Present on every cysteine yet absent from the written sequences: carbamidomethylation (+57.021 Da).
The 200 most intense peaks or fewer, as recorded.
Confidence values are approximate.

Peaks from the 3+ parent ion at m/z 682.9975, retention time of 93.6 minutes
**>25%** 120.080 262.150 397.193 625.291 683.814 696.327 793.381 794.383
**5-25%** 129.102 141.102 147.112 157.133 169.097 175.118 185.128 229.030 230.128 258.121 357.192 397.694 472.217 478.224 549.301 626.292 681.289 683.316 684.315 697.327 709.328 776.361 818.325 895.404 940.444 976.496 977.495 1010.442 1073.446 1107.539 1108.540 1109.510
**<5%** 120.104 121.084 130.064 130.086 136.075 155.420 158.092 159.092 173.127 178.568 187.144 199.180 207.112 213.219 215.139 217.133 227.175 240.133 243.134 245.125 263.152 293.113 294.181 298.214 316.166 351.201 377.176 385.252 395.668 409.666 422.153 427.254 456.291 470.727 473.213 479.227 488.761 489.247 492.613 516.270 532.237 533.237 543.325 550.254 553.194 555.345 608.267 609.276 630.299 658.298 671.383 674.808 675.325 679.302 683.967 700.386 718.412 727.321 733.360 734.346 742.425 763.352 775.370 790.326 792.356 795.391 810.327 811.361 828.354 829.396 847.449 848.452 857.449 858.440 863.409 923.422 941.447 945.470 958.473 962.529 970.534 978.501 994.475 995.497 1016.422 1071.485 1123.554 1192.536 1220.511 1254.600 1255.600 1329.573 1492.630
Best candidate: LALEKYEEMFPAFTDSR
Certainty: 0.99
PTMs: none
Chemical formula: C93H139N21O29S
Mass error: -3.0 ppm
Share of listed intensity explained: 62%
Cleavages seen: 15 of 16
Taxon: Homo sapiens
Neutral mass: 2045.971 Da
Stretches of unproven order: L1-A2
Peak identities: y7 at 793.381, F immonium at 120.080, y7 M+1 at 794.383, y2 at 262.150, y5 at 625.291, y6 at 696.327, y7^2 at 397.193, b8 at 976.496, b9 at 1107.539, int. PA at 169.097, b2 at 185.128, b8 M+1 at 977.495, int. PA-28 at 141.102, a2 at 157.133, b9 M+1 at 1108.540, y6 M+1 at 697.327, y4 at 478.224, y8 at 940.444, y5 M+1 at 626.292, y7^2 M+1 at 397.694, y7-17 at 776.361, y1 at 175.118, b10 at 1254.600, b7 at 847.449, int. PAFTD at 532.237, y8 M+1 at 941.447, F immonium M+1 at 121.084, y7 M+2 at 795.391, Y immonium at 136.075, y8-17 at 923.422, b6-17^2 at 351.201, b6 at 718.412, y2 M+1 at 263.152, b8 M+2 at 978.501, b4 at 427.254, int. FPA at 316.166, y9 at 1071.485, y6-17 at 679.302, y12 at 1492.630, b3 at 298.214, y7-18 at 775.370, y3 at 377.176, int. YEE at 422.153, int. LE at 243.134, y2-17 at 245.125, b8-18 at 958.473, int. YE at 293.113, int. YEEM at 553.194, b5 at 555.345, y11 at 1329.573, y8^2 at 470.727, y4 M+1 at 479.227, y1-17 at 158.092, y5-17 at 608.267, b7 M+1 at 848.452, b10 M+1 at 1255.600, int. LE-28 at 215.139, int. PAFTD M+1 at 533.237, y5-17 M+1 at 609.276

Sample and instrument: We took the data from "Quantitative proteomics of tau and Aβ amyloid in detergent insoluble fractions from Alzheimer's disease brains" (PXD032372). The sample derives from Homo sapiens. Recorded for this sample: material: frontal cortex; clinical group: Alzheimer's disease. The peptides result from digestion with trypsin. The fragmentation method was HCD, and the measurements were made on Orbitrap Eclipse.